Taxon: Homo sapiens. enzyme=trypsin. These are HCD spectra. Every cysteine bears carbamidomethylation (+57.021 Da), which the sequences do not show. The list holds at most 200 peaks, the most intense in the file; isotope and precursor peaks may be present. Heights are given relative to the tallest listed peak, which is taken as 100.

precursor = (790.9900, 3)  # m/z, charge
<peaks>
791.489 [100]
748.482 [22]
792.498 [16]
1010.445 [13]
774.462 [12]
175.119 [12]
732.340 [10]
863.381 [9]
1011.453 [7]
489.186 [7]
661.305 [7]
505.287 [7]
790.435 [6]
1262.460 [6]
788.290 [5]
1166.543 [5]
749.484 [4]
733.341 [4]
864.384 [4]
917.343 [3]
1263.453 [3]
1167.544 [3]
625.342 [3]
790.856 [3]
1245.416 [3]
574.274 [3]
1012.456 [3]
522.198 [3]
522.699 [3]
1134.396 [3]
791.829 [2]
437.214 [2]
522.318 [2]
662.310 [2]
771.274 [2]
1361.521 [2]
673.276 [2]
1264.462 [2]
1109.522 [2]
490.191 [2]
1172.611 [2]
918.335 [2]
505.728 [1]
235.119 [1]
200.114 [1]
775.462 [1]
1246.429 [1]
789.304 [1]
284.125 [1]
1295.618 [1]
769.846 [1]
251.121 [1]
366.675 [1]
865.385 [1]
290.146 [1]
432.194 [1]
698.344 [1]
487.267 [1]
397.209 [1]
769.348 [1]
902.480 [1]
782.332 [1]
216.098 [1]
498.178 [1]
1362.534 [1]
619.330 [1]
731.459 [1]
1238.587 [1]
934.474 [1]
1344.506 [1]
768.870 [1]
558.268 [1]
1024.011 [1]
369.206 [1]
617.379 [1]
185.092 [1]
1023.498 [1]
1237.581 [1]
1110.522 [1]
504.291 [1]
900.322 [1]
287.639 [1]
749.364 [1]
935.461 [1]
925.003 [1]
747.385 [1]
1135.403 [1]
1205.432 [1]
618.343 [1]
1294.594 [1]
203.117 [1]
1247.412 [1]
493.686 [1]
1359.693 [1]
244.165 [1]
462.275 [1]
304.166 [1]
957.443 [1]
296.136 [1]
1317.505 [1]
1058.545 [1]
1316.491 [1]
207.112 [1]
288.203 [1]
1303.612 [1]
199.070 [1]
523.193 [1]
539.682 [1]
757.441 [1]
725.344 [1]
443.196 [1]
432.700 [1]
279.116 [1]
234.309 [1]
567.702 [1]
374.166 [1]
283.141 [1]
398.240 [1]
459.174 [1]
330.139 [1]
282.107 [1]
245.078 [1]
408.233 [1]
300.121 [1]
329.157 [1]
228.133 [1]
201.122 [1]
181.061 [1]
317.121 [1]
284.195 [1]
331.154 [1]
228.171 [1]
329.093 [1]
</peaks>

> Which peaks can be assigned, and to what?
- y8, 1010.445
- y1, 175.119
- y6, 732.340
- y7, 863.381
- y8 13C, 1011.453
- b3, 489.186
- y5, 661.305
- b11, 1262.460
- b6, 788.290
- y10, 1166.543
- y6 13C, 733.341
- y7 13C, 864.384
- b7, 917.343
- b11 13C, 1263.453
- y10 13C, 1167.544
- b11-NH3, 1245.416
- y4, 574.274
- y8 13C2, 1012.456
- b9, 1134.396
- y3, 437.214
- y5 13C, 662.310
- b6-NH3, 771.274
- b12, 1361.521
- b5, 673.276
- b11 13C2, 1264.462
- y9, 1109.522
- b3 13C, 490.191
- y8++, 505.728
- b1, 200.114
- b11-NH3 13C, 1246.429
- internal FM-CO, 251.121
- y6++, 366.675
- y7 13C2, 865.385
- y2, 290.146
- y7++, 432.194
- b12 13C, 1362.534
- y11 13C, 1238.587
- b12-NH3, 1344.506
- internal PS, 185.092
- y11, 1237.581
- y9 13C, 1110.522
- b7-NH3, 900.322
- y4++, 287.639
- b9 13C, 1135.403
- b10, 1205.432
- y12, 1294.594
- internal GVF, 304.166
- internal ASH, 296.136
- internal FM, 279.116
- b9++, 567.702
- b7++, 459.174
- internal PSD-H2O, 282.107
- internal DE, 245.078
- internal PSD, 300.121
- b2, 329.157
- internal AGV, 228.133
- y5++, 331.154

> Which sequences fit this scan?
(carb)-RECPSDECGAGVFMASHFDR
Match confidence: high

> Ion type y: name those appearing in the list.
y1, y2, y3, y4, y5, y6, y7, y8, y9, y10, y11 and y12.

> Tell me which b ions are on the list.
b1, b2, b3, b5, b6, b7, b9, b10, b11 and b12.

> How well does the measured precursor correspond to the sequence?
Calc. m/z 790.9931, error -4.0 ppm.

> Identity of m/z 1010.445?
Peak m/z 1010.445 -> y8: the last 8 residues (FMASHFDR), charge 1+.